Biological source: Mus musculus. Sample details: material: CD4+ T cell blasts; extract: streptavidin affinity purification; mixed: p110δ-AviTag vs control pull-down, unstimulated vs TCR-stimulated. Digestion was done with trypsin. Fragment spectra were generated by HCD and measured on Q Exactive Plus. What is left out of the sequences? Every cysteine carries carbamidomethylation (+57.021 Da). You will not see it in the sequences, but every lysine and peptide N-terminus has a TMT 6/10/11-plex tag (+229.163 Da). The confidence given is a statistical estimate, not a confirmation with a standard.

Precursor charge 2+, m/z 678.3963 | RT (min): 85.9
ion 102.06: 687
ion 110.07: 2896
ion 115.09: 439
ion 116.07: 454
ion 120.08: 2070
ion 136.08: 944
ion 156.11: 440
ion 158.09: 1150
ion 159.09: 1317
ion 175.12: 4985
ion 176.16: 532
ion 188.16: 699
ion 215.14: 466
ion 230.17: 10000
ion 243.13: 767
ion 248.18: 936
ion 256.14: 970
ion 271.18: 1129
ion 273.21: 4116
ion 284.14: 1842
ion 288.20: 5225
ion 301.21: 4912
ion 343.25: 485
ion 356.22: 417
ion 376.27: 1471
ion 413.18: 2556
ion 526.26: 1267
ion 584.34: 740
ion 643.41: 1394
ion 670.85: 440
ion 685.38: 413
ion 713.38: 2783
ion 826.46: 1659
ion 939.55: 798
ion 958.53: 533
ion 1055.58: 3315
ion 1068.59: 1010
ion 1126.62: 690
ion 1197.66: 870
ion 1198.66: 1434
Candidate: APWELLELR
Posterior probability: 99%
Not ruled out: none
Modifications: only the fixed ones
Formula: C61[13C]4H103N14[15N]O16
Theoretical neutral mass: 1354.7812 Da
Explained intensity: 79%
Backbone bonds with an ion: 8 of 8
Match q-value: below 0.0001
Organism: Mus musculus
Residues the ladder does not order: none
Annotated peaks: imm(E) (102.06); y(1)-NH3 (158.09); imm(W) (159.09); y(1) (175.12); int. EL-CO (215.14); intact tag (230.17); int. EL (243.13); int. PW-CO (256.14); y(2)-NH3 (271.18); a(1) (273.21); int. PW (284.14); y(2) (288.20); b(1) (301.21); int. ELL (356.22); int. PWE (413.18); int. PWEL (526.26); b(3) (584.34); y(5) (643.41); a(4) (685.38); b(4) (713.38); b(5) (826.46); b(6) (939.55); y(7) (958.53); y(8) (1055.58); b(7) (1068.59)